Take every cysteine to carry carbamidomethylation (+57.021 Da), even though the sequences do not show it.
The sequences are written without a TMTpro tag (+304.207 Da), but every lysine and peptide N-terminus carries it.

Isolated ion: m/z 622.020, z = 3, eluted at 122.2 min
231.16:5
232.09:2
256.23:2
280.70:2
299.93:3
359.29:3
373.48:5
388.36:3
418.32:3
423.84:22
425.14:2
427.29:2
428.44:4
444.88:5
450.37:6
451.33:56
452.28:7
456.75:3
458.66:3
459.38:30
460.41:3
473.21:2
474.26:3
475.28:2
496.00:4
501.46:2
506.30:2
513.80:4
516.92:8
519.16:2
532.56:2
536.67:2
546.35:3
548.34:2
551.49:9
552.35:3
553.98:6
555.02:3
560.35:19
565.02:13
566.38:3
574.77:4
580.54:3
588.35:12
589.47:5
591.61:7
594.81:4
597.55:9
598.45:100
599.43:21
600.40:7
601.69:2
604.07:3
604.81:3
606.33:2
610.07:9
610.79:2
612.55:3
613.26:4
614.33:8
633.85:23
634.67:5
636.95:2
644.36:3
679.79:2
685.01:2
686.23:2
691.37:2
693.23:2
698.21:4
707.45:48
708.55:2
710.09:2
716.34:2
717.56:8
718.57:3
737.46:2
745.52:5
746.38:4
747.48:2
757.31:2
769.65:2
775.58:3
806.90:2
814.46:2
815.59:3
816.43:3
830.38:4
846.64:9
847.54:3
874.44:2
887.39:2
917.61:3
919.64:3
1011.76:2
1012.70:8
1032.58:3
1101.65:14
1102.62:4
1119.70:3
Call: IGIEEADSFFK - very strong
Chemical formula: C74[13C]14H136N14[15N]4O25; Intensity explained: 62%; Bonds covered: 9 of 10; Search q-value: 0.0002; Species: Homo sapiens; Observed mass: 1863.038 Da
Labelled peaks: 418.32 (b1); 423.84 (b5^2+); 451.33 (y1); 452.28 (y1 M+1); 459.38 (b6^2+); 516.92 (b7^2+); 551.49 (b8-H2O^2+); 560.35 (b8^2+ or a3); 588.35 (b3); 589.47 (b3 M+1); 598.45 (y2); 599.43 (y2 M+1); 633.85 (b9^2+); 707.45 (b10^2+); 717.56 (b4); 718.57 (b4 M+1); 745.52 (y3); 846.64 (b5); 847.54 (b5 M+1); 917.61 (b6); 1032.58 (b7); 1101.65 (b8-H2O); 1102.62 (b8-H2O M+1); 1119.70 (b8)

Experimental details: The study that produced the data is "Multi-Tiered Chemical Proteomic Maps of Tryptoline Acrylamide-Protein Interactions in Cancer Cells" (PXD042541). Species: Homo sapiens. Sample details: strain: Ramos; material: cells. The enzyme used for digestion was trypsin. Precursors were fragmented using CID. Fragment m/z values are accurate only to about 0.5.